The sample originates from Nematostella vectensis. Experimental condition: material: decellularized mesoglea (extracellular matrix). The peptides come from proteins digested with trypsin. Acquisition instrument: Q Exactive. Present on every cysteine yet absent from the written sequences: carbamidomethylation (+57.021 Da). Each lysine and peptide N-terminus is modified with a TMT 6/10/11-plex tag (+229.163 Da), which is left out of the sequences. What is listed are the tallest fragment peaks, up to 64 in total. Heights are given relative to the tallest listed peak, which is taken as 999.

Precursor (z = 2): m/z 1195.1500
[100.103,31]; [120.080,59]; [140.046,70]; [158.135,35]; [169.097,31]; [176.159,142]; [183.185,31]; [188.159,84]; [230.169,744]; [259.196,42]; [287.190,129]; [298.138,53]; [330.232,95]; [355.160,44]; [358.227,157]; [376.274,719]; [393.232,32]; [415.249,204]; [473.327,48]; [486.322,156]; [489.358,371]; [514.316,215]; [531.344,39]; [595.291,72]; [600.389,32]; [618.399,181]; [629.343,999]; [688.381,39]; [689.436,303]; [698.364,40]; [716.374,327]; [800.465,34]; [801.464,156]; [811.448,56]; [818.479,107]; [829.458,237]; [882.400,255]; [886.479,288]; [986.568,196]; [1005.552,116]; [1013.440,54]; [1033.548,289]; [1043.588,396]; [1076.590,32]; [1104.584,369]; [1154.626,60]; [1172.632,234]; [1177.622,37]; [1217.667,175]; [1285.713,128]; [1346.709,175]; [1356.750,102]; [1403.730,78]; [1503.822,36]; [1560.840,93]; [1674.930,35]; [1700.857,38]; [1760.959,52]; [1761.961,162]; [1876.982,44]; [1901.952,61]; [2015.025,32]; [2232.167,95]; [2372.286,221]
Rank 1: GAGVDSLGFAIEGPAQ[Deamidated]AEIK
Est. probability: 99%
Mods: deamidation on Q16; Chemical formula: C101[13C]8H175N23[15N]2O34; Precursor mass error: -3.7 ppm; Matched intensity: 84%; Backbone bonds with an ion: 18 of 19; Protein: Calponin-homology (CH) domain-containing protein (NEMVEDRAFT_v1g239614, A7RNL3); Protein positions: 1032-1051; Stretches of unproven order: P14-A15
Annotation:
immonium F	120.080
internal PA	169.097
intact tag	230.169
a1	259.196
b1	287.190
internal PAQ[Deamidated]	298.138
a2	330.232
internal EGPA	355.160
b2	358.227
y1	376.274
b3	415.249
a4	486.322
y2	489.358
b4	514.316
y3-H2O	600.389
y3	618.399
b5	629.343
a6	688.381
y4	689.436
b6-H2O	698.364
b6	716.374
y5-H2O	800.465
a7	801.464
b7-H2O	811.448
y5	818.479
b7	829.458
b8	886.479
y7	986.568
a9	1005.552
b9	1033.548
y8	1043.588
a10	1076.590
b10	1104.584
y9-H2O	1154.626
y9	1172.632
b11	1217.667
y10	1285.713
b12	1346.709
y11	1356.750
b13	1403.730
y12	1503.822
y13	1560.840
b16	1700.857
y15	1760.959